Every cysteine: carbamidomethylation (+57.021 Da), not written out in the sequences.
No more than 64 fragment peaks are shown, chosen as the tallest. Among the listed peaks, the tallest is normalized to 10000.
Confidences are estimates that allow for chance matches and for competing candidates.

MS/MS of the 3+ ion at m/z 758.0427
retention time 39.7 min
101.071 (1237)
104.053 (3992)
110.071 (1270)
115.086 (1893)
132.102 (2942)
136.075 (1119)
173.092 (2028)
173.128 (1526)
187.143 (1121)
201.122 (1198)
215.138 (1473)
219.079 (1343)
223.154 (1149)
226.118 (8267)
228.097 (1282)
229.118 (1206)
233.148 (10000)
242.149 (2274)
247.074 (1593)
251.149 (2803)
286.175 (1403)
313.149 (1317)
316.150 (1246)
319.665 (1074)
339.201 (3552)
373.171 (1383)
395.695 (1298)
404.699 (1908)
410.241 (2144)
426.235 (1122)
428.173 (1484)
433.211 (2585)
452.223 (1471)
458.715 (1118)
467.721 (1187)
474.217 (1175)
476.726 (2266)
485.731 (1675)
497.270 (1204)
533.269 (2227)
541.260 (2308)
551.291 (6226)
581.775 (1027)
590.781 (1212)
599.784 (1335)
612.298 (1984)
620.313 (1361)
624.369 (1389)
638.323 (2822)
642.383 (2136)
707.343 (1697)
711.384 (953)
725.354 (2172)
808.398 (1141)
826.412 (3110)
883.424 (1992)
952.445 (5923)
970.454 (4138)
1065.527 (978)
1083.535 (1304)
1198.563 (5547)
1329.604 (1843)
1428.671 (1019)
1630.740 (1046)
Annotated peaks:
132.102,y1+ +L
233.148,y2+ +T
642.383,y6+
251.149,b2+ +HL
452.223,b4+ +SN
551.291,b5+ +V
638.323,b6+ +S
319.665,b6++
725.354,b7+ +S
883.424,b9+ +TG
970.454,b10+ +S
485.731,b10++
1083.535,b11+ +I
1198.563,b12+ +D
599.784,b12++
1329.604,b13+ +M
1428.671,b14+ +V
1630.740,b16+ +DS
215.138,y2-H2O+
286.175,y3-H2O+
624.369,y6-H2O+
620.313,b6-H2O+
707.343,b7-H2O+
808.398,b8-H2O+
404.699,b8-H2O++
433.211,b9-H2O++
952.445,b10-H2O+
476.726,b10-H2O++
1065.527,b11-H2O+
533.269,b11-H2O++
590.781,b12-H2O++
223.154,a2+
173.092,internal-AT
173.128,internal-LS-CO
201.122,internal-LS
219.079,internal-DM-CO
226.118,internal-PQ
229.118,internal-ID
242.149,internal-QL
247.074,internal-DM
313.149,internal-SPQ
316.150,internal-SID
339.201,internal-PQL
373.171,internal-GSID
410.241,internal-PQLA
426.235,internal-SPQL
428.173,internal-DSPQ
101.071,Imm-Q
104.053,Imm-M
110.071,Imm-H
Candidate sequences:
- HLSNVSSTGSIDMVDSPQLATL | almost certain
Error: +0.4 ppm
Intensity explained: 85%
Termini: one end was not made by the enzyme

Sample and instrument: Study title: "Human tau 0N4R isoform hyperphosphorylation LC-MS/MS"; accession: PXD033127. Sample species: Homo sapiens. Conditions of this sample: material: recombinant tau 0N4R protein; genotype: wild type tau; treatment: PKA then GSK-3beta phosphorylation. The protease used was trypsin. What were the spectra measured on? Q Exactive.